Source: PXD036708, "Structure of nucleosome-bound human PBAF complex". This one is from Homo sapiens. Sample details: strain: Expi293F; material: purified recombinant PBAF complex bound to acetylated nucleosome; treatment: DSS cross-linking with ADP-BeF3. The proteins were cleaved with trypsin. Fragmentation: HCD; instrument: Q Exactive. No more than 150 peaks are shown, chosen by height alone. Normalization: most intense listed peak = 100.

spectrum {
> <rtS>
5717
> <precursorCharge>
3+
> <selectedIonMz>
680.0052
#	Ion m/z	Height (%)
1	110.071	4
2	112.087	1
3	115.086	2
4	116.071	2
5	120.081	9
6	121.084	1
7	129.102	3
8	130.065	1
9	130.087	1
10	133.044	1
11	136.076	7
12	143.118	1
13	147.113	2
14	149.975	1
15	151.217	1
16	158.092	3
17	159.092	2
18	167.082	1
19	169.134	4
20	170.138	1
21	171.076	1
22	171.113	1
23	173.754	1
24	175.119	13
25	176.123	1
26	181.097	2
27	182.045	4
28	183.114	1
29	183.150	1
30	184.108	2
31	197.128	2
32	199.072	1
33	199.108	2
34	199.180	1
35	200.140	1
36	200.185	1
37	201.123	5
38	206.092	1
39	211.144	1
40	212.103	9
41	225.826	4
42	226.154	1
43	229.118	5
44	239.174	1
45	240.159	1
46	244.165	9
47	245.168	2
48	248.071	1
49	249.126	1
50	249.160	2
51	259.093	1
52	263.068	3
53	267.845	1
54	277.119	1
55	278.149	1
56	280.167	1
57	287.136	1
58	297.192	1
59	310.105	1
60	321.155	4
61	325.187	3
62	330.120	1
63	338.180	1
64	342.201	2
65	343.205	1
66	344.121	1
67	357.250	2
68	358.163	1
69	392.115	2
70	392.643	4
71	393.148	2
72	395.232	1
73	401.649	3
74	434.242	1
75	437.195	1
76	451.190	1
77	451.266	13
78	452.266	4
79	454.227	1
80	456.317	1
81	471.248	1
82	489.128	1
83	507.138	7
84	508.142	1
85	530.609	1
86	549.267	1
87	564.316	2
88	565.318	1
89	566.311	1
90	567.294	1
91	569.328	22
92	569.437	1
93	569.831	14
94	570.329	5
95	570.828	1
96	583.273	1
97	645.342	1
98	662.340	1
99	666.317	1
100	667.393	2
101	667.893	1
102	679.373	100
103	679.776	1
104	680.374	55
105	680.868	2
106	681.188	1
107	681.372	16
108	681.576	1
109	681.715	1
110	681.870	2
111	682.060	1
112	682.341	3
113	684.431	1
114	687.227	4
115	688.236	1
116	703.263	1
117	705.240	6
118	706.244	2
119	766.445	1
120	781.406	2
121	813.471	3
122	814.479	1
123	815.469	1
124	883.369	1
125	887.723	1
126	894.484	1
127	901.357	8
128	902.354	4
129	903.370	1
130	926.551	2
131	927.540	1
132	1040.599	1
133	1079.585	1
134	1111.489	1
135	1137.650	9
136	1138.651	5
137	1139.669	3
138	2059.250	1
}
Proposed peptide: DM(ox)EDPTPVPNIEEVVLPK
Assignment confidence: confident, 99%
PTMs: oxidation on M2
Chemical formula: C89H144N20O32S
Error: -1.9 ppm
Taxon: Homo sapiens
Residues the ladder does not order: D1-M2, P5-T6, P7-V8, E13-V14
Marked peaks:
* 147.113 = y1 +K
* 244.165 = y2 +P
* 357.250 = y3 +L
* 456.317 = y4 +V
* 684.431 = y6 +EV
* 813.471 = y7 +E
* 926.551 = y8 +I
* 1040.599 = y9 +N
* 1137.650 = y10 +P
* 569.328 = y10++
* 667.393 = y12++ +PV
* 766.445 = y14++ +PT
* 263.068 = b2 +DM(ox)
* 392.115 = b3 +E
* 507.138 = b4 +D
* 705.240 = b6 +PT
* 901.357 = b8 +PV
* 129.102 = y1-H2O
* 130.087 = y1-NH3
* 226.154 = y2-H2O
* 199.072 = b2-CH4SO
* 489.128 = b4-H2O
* 687.227 = b6-H2O
* 325.187 = internal PNI
* 358.163 = internal EEV
* 395.232 = internal PTPV
* 454.227 = internal PNIE
* 471.248 = internal IEEV
* 583.273 = internal PNIEE
* 682.341 = internal PNIEEV
* 245.168 = y2 M+1
* 508.142 = b4 M+1
* 569.831 = y10++ M+1
* 570.329 = y10++ M+2
* 570.828 = y10++ M+3
* 667.893 = y12++ M+1
* 688.236 = b6-H2O M+1
* 706.244 = b6 M+1
* 814.479 = y7 M+1
* 902.354 = b8 M+1
* 1138.651 = y10 M+1